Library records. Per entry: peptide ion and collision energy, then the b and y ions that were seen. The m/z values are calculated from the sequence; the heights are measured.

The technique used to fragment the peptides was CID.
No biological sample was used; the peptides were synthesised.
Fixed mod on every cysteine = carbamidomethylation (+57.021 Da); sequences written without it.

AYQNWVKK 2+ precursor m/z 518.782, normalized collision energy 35
	[802.457, 100.0] y6
	[483.264, 73.3] y7++
	[674.398, 62.6] y5
	[401.732, 40.0] y6++
	[663.289, 21.3] b5
	[560.355, 18.7] y4
	[235.108, 17.3] b2
	[275.208, 17.3] y2
	[762.357, 17.3] b6
	[374.276, 14.7] y3
	[445.730, 9.3] b7++
	[477.209, 8.0] b4
	[363.166, 6.7] b3
	[280.681, 4.0] y4++
	[890.452, 4.0] b7
	[337.703, 2.7] y5++
	[147.113, 1.3] y1
	[965.520, 1.3] y7

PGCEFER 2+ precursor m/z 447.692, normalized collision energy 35
	[797.325, 100.0] y6
	[740.303, 63.0] y5
	[580.273, 51.0] y4
	[175.119, 40.0] y1
	[370.655, 30.0] y5++
	[315.112, 24.0] b3
	[155.081, 16.0] b2
	[304.162, 16.0] y2
	[399.166, 16.0] y6++
	[720.266, 14.0] b6
	[290.640, 12.0] y4++
	[591.223, 9.0] b5
	[451.230, 6.0] y3

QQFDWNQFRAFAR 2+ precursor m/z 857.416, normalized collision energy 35
	[598.310, 100.0] y9++
	[1195.612, 14.6] y9
	[793.387, 9.0] y12++
	[729.357, 7.9] y11++
	[464.262, 6.7] y4
	[655.823, 4.5] y10++
	[895.490, 4.5] y7
	[1539.713, 4.5] b12
	[770.360, 3.4] b12++
	[819.342, 3.4] b6
	[393.224, 2.2] y3
	[505.270, 2.2] y8++
	[661.307, 2.2] b10++
	[767.431, 2.2] y6
	[1250.570, 2.2] b9
	[384.219, 1.1] y6++
	[448.248, 1.1] y7++
	[519.220, 1.1] b4
	[1009.533, 1.1] y8
	[1468.676, 1.1] b11

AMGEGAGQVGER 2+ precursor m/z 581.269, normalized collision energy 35
	[645.331, 100.0] y6
	[773.390, 100.0] y8
	[480.231, 84.0] y10++
	[959.454, 58.0] y10
	[361.183, 54.0] y3
	[460.251, 34.0] y4
	[517.208, 25.0] b6
	[545.751, 24.0] y11++
	[716.369, 24.0] y7
	[801.356, 23.0] b9
	[389.149, 18.0] b4
	[203.085, 11.0] b2
	[702.288, 11.0] b8
	[902.433, 10.0] y9
	[175.119, 9.0] y1
	[588.310, 9.0] y5
	[987.420, 8.0] b11
	[260.106, 7.0] b3
	[304.162, 6.0] y2
	[387.199, 6.0] y8++
	[451.720, 6.0] y9++
	[446.170, 4.0] b5
	[858.377, 4.0] b10
	[574.229, 2.0] b7

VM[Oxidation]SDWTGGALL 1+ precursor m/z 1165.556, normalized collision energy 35
	[1034.461, 100.0] b10
	[921.377, 56.0] b9
	[717.393, 9.0] y7
	[736.297, 9.0] b6
	[832.420, 9.0] y8
	[850.340, 7.0] b8
	[919.452, 7.0] y9
	[531.314, 4.0] y6
	[635.249, 4.0] b5
	[793.319, 3.0] b7
	[449.170, 1.0] b4

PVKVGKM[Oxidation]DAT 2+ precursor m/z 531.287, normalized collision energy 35
	[471.758, 100.0] b9++
	[433.226, 42.8] y8++
	[737.350, 39.0] y7
	[638.281, 33.8] y6
	[865.445, 31.2] y8
	[424.292, 29.9] b4
	[436.239, 28.6] b8++
	[197.128, 14.3] b2
	[325.223, 14.3] b3
	[482.760, 13.0] y9++
	[481.313, 7.8] b5
	[453.165, 5.2] y4
	[581.260, 3.9] y5
	[871.471, 3.9] b8
	[609.408, 2.6] b6
	[942.508, 2.6] b9
	[964.513, 2.6] y9
	[191.103, 1.3] y2
	[378.725, 1.3] b7++

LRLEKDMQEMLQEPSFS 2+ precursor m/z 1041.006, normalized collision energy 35
	[1644.808, 100.0] b13
	[988.484, 70.0] b16++
	[437.203, 47.0] y4
	[1515.766, 43.0] b12
	[822.908, 39.0] b13++
	[1387.707, 37.0] b11
	[755.441, 30.0] b6
	[1014.540, 29.0] b8
	[1274.623, 25.0] b10
	[1143.583, 24.0] b9
	[914.950, 19.0] b15++
	[906.413, 14.0] y15++
	[512.319, 12.0] b4
	[871.434, 12.0] b14++
	[886.482, 11.0] b7
	[640.414, 10.0] b5
	[694.304, 10.0] y6
	[758.387, 10.0] b12++
	[938.429, 9.0] y8
	[566.246, 8.0] y5
	[807.388, 7.0] y7
	[1326.570, 6.0] y11
	[1569.692, 5.0] y13
	[785.350, 3.0] y13++
	[849.871, 3.0] y14++
	[984.464, 3.0] y16++
	[1195.530, 3.0] y10
	[572.295, 2.0] b9++
	[637.815, 2.0] b10++
	[1067.471, 2.0] y9
	[1811.819, 2.0] y15
	[340.150, 1.0] y3

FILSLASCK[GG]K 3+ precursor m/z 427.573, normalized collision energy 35
	[510.779, 100.0] y8++
	[261.160, 22.0] b2
	[454.237, 13.0] y7++
	[318.660, 9.0] y4++
	[389.251, 9.0] y2
	[636.313, 9.0] y4
	[354.179, 6.0] y5++
	[410.721, 6.0] y6++
	[567.321, 6.0] y9++
	[549.281, 4.0] y3
	[574.360, 4.0] b5
	[374.244, 3.0] b3
	[461.276, 2.0] b4
	[645.397, 2.0] b6
	[707.350, 2.0] y5
	[275.144, 1.0] y3++